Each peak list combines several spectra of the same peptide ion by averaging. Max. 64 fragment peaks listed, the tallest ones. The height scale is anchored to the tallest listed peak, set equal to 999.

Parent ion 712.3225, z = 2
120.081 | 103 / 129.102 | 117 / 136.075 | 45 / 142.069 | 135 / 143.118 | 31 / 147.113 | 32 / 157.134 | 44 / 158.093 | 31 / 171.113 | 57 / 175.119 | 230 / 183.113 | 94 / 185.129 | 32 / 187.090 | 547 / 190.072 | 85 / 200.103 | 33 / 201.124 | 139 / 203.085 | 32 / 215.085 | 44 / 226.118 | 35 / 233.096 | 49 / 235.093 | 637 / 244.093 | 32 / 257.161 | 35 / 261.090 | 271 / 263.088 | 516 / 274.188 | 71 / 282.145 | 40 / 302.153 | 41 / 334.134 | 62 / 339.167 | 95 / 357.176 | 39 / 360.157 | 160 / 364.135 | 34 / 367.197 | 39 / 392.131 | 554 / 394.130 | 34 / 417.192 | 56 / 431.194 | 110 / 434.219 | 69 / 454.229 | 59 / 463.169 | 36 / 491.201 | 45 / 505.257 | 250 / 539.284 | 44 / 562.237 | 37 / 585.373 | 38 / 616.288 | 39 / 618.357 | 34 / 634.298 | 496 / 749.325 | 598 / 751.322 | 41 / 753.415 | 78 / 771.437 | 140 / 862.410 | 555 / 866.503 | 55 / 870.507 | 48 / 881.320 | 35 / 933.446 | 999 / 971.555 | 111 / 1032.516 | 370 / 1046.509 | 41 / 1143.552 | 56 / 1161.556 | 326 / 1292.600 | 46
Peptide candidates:
1. MMEVAIDEAC(cam)VR, firm, 99%
Elemental formula: C57H98N16O20S3 | Monoisotopic mass: 1422.6305 Da | Explained intensity: 72% | Cleavages seen: 11 of 11 | Source protein: Phosphate-specific transport system accessory protein PhoU (phoU, P0A9K7)
Peak annotations:
m/z 175.119: y1+
m/z 274.188: y2+
m/z 434.219: y3+
m/z 505.257: y4+
m/z 634.298: y5+
m/z 749.325: y6+
m/z 862.410: y7+
m/z 933.446: y8+
m/z 1032.516: y9+
m/z 1161.556: y10+
m/z 1292.600: y11+
m/z 263.088: b2+
m/z 392.131: b3+
m/z 491.201: b4+
m/z 562.237: b5+
m/z 158.093: y1-NH3+
m/z 257.161: y2-NH3+
m/z 417.192: y3-NH3+
m/z 616.288: y5-H2O+
m/z 1143.552: y10-H2O+
m/z 235.093: a2+
m/z 364.135: a3+
m/z 143.118: internal VA-CO
m/z 157.134: internal AI-CO
m/z 171.113: internal VA
m/z 185.129: internal AI
m/z 233.096: internal ME-CO
m/z 261.090: internal ME
m/z 360.157: internal MEV
m/z 431.194: internal MEVA

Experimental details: The biological source of the sample is Escherichia coli. Fragmentation: HCD.